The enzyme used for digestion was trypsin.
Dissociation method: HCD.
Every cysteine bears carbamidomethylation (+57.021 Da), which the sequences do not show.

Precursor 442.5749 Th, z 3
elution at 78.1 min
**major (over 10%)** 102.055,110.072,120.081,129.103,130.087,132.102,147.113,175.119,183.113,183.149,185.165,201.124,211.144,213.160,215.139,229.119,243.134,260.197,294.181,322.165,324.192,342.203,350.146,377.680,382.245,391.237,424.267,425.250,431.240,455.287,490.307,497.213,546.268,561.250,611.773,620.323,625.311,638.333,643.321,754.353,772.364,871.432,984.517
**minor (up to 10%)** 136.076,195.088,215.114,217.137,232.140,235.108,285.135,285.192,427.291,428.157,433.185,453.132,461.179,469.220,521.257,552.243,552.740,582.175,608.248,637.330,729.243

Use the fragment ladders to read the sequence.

A precursor at m/z 442.5749 with charge 3+ means a neutral mass of 1324.703 Da.

Starting from water plus a proton (19.018), the y series reads from the C-terminus:
y1 147.113: +128.095 = K
y2 294.181: +147.068 = F
y3 431.240: +137.059 = H
y4 546.268: +115.028 = D
y5 643.321: +97.053 = P
y6 772.364: +129.043 = E
y7 871.432: +99.068 = V
y8 984.517: +113.085 = L/I
Delta (MH+ - last y): 341.19 = a stretch of undetermined residues

In the b series, reading runs from the N-terminus and begins at a proton (1.007):
b2 243.134: +242.127 = a gap that fits E + L/I, or K + N (order open)
b3 342.203: +99.069 = V
b4 455.287: +113.084 = L/I

Reading, N- to C-terminus: (242.127 Da)VLVEPDHFK (unresolved stretches are given as masses). Any L could be I.

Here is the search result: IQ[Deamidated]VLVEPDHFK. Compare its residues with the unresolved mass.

242.127 = IQ[Deamidated] (calculated 242.127)
Total: 1324.703 Da calculated, 1324.703 Da from the precursor.

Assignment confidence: high, 99%
Fragment annotation:
102.055	immonium E
110.072	immonium H
120.081	immonium F
129.103	y1-H2O+
130.087	y1-NH3+
147.113	y1+
185.165	internal VL-CO
201.124	internal Q[Deamidated]V-CO
213.160	internal VL
215.139	a2+
229.119	internal Q[Deamidated]V
243.134	b2+
285.135	internal HF
294.181	y2+
322.165	y5++
324.192	b3-H2O+
342.203	b3+
350.146	internal PDH
377.680	y6-H2O++
427.291	a4+
431.240	y3+
455.287	b4+
497.213	internal PDHF
546.268	y4+
625.311	y5-H2O+
643.321	y5+
754.353	y6-H2O+
772.364	y6+
871.432	y7+
984.517	y8+